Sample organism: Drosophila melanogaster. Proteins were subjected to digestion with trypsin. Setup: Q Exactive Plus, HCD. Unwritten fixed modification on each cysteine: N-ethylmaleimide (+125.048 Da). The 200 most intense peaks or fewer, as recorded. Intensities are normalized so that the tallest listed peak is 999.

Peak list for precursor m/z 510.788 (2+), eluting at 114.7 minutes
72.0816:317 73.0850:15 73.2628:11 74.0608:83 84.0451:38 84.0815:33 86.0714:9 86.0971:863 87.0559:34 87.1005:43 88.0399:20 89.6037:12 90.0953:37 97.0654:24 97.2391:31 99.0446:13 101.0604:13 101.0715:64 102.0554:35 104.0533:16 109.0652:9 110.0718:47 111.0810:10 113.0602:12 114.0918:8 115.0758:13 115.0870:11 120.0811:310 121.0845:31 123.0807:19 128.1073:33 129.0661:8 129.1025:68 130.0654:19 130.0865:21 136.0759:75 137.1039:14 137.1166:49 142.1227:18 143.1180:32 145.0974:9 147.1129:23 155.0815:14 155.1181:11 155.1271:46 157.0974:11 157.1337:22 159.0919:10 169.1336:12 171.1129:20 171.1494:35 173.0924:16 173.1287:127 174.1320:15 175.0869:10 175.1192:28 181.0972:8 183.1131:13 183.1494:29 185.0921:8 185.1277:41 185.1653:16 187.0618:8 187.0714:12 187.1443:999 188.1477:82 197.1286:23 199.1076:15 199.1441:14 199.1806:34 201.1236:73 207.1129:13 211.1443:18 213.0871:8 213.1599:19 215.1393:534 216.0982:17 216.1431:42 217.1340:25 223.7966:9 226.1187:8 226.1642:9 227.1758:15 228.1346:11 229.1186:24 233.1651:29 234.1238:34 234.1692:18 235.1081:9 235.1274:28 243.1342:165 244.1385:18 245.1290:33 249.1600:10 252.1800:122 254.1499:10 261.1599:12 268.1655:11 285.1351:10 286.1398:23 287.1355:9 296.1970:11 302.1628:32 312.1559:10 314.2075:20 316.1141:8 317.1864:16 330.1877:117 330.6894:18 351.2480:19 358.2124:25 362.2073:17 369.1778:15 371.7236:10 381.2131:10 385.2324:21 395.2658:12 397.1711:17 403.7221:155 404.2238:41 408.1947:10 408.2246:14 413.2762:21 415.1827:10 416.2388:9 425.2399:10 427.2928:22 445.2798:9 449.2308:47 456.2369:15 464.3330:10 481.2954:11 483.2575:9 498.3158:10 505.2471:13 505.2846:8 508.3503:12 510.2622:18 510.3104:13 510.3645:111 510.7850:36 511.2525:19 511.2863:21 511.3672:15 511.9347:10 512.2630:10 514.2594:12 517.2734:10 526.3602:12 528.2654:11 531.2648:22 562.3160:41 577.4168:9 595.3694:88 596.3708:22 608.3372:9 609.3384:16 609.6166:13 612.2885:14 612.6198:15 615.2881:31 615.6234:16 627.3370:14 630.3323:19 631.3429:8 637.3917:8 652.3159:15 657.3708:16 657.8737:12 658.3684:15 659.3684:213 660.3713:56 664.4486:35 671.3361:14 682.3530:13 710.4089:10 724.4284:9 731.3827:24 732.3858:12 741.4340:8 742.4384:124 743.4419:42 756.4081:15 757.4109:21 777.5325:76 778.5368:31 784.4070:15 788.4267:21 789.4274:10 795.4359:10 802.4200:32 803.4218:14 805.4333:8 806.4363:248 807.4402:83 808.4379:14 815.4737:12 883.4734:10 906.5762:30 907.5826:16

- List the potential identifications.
  TIFPLFM[+15.9949]K[+8.0142], probability 0.99

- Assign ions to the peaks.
  155.1271 is y1, 302.1628 is y2, 449.2308 is y3, 562.3160 is y4, 659.3684 is y5, 330.1877 is y5++, 806.4363 is y6, 403.7221 is y6++, 215.1393 is b2, 362.2073 is b3, 137.1166 is y1-H2O, 285.1351 is y2-NH3, 385.2324 is y3-CH4SO, 498.3158 is y4-CH4SO, 595.3694 is y5-CH4SO, 742.4384 is y6-CH4SO, 371.7236 is y6-CH4SO++, 197.1286 is b2-H2O, 74.0608 is a1, 187.1443 is a2, 510.7850 is precursor++, 183.1494 is internal PL-CO, 211.1443 is internal PL, 217.1340 is internal FP-CO, 233.1651 is internal IF-CO, 245.1290 is internal FP, 261.1599 is internal IF, 358.2124 is internal IFP, 408.1947 is internal LFM[+15.9949], 505.2471 is internal PLFM[+15.9949], 505.2846 is internal FPLF, 86.0971 is imm L/I, 104.0533 is imm M, 120.0811 is imm F, 87.1005 is imm L/I M+1, 121.0845 is imm F M+1, 188.1477 is a2 M+1, 216.1431 is b2 M+1, 330.6894 is y5++ M+1, 404.2238 is y6++ M+1, 511.2863 is precursor++ M+1, 596.3708 is y5-CH4SO M+1, 660.3713 is y5 M+1, 743.4419 is y6-CH4SO M+1, 807.4402 is y6 M+1, 808.4379 is y6 M+2

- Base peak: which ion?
  Assignment for m/z 187.1443: a2, i.e. the first 2 residues (TI), charge 1+, minus CO.

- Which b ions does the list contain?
  b2 and b3.

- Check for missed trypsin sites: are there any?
  Missed cleavages: none.